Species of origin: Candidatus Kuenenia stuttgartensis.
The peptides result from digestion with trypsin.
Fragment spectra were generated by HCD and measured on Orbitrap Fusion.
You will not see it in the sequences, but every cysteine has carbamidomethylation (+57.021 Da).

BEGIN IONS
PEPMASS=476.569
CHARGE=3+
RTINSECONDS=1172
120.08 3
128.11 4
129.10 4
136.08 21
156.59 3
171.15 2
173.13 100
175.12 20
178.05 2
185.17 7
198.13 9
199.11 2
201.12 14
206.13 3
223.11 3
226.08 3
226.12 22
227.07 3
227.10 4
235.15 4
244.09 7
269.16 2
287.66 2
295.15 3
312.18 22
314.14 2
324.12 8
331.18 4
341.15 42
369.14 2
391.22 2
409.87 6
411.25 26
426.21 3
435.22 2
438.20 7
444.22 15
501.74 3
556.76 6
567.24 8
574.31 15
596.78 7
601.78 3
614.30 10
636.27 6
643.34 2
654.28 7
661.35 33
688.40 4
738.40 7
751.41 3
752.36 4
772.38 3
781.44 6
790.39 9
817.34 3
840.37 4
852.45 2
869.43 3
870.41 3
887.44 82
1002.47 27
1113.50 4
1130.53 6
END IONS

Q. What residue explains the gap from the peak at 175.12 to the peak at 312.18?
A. It works out to 137.06, which fits histidine (H) (residue mass 137.06).

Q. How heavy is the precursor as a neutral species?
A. The calculation (m/z − 1.00728) × 3 returns 1426.685 Da.

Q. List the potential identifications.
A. SLPQDPESYVHR
Assignment confidence: almost certain

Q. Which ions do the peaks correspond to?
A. 175.12 [y1+] | 312.18 [y2+] | 156.59 [y2++] | 411.25 [y3+] | 206.13 [y3++] | 574.31 [y4+] | 287.66 [y4++] | 661.35 [y5+] | 331.18 [y5++] | 790.39 [y6+] | 887.44 [y7+] | 444.22 [y7++] | 1002.47 [y8+] | 501.74 [y8++] | 1130.53 [y9+] | 614.30 [y10++] | 409.87 [y10+++] | 201.12 [b2+] | 295.15 [y2-NH3+] | 643.34 [y5-H2O+] | 772.38 [y6-H2O+] | 869.43 [y7-H2O+] | 870.41 [y7-NH3+] | 435.22 [y7-H2O++] | 1113.50 [y9-NH3+] | 556.76 [y9-H2O++] | 173.13 [a2+] | 198.13 [PQ-CO internal] | 199.11 [PE-CO internal] | 226.12 [PQ internal] | 227.10 [PE internal] | 244.09 [QD internal] | 314.14 [PES internal] | 341.15 [PQD internal] | 438.20 [PQDP internal] | 567.24 [PQDPE internal] | 654.28 [PQDPES internal] | 136.08 [imm(Y)]